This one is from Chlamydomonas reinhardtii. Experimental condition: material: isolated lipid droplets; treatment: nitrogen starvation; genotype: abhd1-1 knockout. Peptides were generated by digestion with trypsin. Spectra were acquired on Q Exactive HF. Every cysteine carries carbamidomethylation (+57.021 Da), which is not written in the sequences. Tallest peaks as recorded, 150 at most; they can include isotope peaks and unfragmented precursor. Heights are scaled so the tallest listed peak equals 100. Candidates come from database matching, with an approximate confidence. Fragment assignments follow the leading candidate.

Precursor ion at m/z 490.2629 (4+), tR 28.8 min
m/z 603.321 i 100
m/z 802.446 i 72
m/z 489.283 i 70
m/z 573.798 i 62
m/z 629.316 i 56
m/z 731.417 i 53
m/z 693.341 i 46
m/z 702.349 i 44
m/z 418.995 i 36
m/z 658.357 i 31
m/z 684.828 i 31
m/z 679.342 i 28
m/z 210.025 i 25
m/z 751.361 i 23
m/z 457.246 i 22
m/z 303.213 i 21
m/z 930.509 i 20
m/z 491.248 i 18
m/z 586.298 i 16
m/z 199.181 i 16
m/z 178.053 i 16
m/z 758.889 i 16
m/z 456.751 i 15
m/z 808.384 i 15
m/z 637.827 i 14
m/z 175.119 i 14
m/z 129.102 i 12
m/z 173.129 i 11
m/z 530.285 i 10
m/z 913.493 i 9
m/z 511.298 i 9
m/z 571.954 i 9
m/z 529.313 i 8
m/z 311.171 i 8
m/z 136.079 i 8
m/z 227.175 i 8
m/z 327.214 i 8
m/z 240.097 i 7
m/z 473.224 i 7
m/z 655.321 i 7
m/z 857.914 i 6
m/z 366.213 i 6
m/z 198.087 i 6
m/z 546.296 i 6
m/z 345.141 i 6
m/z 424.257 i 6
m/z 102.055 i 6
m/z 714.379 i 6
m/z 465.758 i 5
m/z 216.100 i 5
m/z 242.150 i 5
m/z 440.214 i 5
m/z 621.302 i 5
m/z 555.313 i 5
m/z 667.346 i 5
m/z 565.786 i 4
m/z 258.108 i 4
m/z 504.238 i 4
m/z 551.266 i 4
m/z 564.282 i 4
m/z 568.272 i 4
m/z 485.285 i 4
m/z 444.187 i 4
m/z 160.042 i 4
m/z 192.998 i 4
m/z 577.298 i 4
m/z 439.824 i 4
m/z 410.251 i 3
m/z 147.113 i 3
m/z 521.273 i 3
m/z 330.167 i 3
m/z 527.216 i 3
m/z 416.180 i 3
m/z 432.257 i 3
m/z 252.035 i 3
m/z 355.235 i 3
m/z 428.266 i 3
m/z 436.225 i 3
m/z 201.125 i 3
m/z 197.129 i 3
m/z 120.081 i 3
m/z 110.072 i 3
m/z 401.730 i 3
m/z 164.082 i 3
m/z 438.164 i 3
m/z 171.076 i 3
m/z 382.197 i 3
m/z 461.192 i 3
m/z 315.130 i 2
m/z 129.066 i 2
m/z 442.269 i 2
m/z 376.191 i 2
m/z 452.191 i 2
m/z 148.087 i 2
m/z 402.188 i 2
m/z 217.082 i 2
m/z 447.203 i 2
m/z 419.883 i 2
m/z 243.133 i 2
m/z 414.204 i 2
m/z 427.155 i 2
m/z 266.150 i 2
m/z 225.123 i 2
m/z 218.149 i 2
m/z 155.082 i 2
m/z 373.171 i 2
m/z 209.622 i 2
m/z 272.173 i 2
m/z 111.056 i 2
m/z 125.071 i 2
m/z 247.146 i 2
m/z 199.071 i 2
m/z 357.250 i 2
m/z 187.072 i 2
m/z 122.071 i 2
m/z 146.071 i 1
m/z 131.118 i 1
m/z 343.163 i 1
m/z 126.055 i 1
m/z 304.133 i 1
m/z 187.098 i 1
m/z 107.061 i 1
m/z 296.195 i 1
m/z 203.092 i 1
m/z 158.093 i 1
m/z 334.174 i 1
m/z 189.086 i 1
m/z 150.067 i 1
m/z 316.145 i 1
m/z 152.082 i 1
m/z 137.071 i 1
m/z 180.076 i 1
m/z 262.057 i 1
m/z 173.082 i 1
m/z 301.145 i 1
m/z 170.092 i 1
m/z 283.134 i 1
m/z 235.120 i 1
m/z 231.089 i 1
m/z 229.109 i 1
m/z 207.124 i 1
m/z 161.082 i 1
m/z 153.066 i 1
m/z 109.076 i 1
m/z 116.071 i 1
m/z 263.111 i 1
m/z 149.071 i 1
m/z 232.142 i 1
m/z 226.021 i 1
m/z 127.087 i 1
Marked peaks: 175.119 [y1]; 303.213 [y2]; 432.257 [y3]; 546.296 [y4]; 603.321 [y5]; 731.417 [y6]; 366.213 [y6²⁺]; 802.446 [y7]; 401.730 [y7²⁺]; 930.509 [y8]; 465.758 [y8²⁺]; 530.285 [y9²⁺]; 573.798 [y10²⁺]; 637.827 [y11²⁺]; 702.349 [y12²⁺]; 758.889 [y13²⁺]; 227.175 [b2]; 355.235 [b3]; 442.269 [b4]; 158.093 [y1-NH3]; 586.298 [y5-NH3]; 913.493 [y8-NH3]; 456.751 [y8-H2O²⁺]; 457.246 [y8-NH3²⁺]; 521.273 [y9-H2O²⁺]; 629.316 [y11-NH3²⁺]; 693.341 [y12-H2O²⁺]; 857.914 [y15-NH3²⁺]; 424.257 [b4-H2O]; 199.181 [a2]; 173.129 [internal SI-CO]; 189.086 [internal SE-CO]; 198.087 [internal QS-H2O]; 199.071 [internal SE-H2O]; 201.125 [internal SI]; 216.100 [internal QS]; 217.082 [internal SE]; 225.123 [internal IE-H2O]; 240.097 [internal EQ-H2O]; 242.150 [internal LQ]; 243.133 [internal IE]; 258.108 [internal EQ]; 330.167 [internal SIE]; 345.141 [internal EQS]; 416.180 [internal SEQA]; 102.055 [E immonium]
Sequence: ILQSIEQSEQAKGNEKR
Match probability: 99%
Mods: none; Error: -0.2 ppm; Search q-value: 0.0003; Taxon: Chlamydomonas reinhardtii; Residues whose order the peaks leave open: none
Looks chimeric with: RAVTTEEGEQFAK (3+), giving 147.113 [y1]; 218.149 [y2]; 327.214 [b3]; 529.313 [b5]; 679.342 [y6]; 808.384 [y7]